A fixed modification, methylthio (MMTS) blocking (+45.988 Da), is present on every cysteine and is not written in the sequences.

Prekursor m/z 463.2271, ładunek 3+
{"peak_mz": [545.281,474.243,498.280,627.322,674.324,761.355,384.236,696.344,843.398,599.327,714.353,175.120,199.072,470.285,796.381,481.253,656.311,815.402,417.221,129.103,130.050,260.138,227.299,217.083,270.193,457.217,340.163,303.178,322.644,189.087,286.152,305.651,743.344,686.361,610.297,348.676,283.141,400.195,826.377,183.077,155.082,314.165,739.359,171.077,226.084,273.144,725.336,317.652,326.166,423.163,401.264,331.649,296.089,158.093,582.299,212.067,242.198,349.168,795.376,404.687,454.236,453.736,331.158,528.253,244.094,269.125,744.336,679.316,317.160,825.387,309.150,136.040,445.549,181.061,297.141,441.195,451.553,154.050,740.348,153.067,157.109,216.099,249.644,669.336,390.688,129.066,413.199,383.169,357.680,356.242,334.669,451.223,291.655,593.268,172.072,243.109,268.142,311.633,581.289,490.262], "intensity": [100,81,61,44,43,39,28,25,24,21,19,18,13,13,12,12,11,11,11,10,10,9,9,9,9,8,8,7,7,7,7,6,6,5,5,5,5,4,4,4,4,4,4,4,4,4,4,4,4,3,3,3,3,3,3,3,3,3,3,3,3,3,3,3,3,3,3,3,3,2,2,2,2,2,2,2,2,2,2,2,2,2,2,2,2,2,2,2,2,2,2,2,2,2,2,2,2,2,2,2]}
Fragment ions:
y(1) 175.120
y(2) 303.178
y(3) 417.221
y(4) 474.243
y(5) 545.281
y(5)++ 273.144
y(6) 674.324
y(7) 761.355
b(2) 270.193
b(3) 384.236
b(4) 498.280
b(4)++ 249.644
b(5) 627.322
b(5)++ 314.165
b(6) 714.353
b(6)++ 357.680
b(7) 843.398
y(1)-H2O 157.109
y(1)-NH3 158.093
y(2)-NH3 286.152
y(3)-NH3 400.195
y(5)-NH3 528.253
y(6)-H2O 656.311
y(7)-H2O 743.344
y(7)-NH3 744.336
b(4)-NH3 481.253
b(5)-NH3 610.297
b(5)-NH3++ 305.651
b(6)-H2O 696.344
b(6)-H2O++ 348.676
b(6)-NH3++ 349.168
b(7)-H2O 825.387
b(7)-NH3 826.377
b(7)-H2O++ 413.199
a(2) 242.198
a(3) 356.242
a(4) 470.285
a(5) 599.327
a(6) 686.361
a(7) 815.402
AG internal 129.066
GN internal 172.072
ES-CO internal 189.087
ES-H2O internal 199.072
NE-CO internal 216.099
ES internal 217.083
NE-H2O internal 226.084
NQ internal 243.109
NE internal 244.094
Interpretation: RLNNESEAGNQR (0.99)
Modifications: none
Chemical formula: C53H90N22O22
Precursor mass error: -0.4 ppm
Bond coverage: 10 of 11
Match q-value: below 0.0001

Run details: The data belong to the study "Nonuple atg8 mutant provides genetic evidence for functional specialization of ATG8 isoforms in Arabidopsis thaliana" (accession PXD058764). Biological source: Arabidopsis thaliana. Sample conditions: strain: Col-0; material: seedlings, 7-day-old; extract: streptavidin pull-down of biotinylated proteins, on-bead trypsin digest. Digestion enzyme: trypsin. The measurements used Orbitrap Exploris 480 as the mass spectrometer and HCD for fragmentation.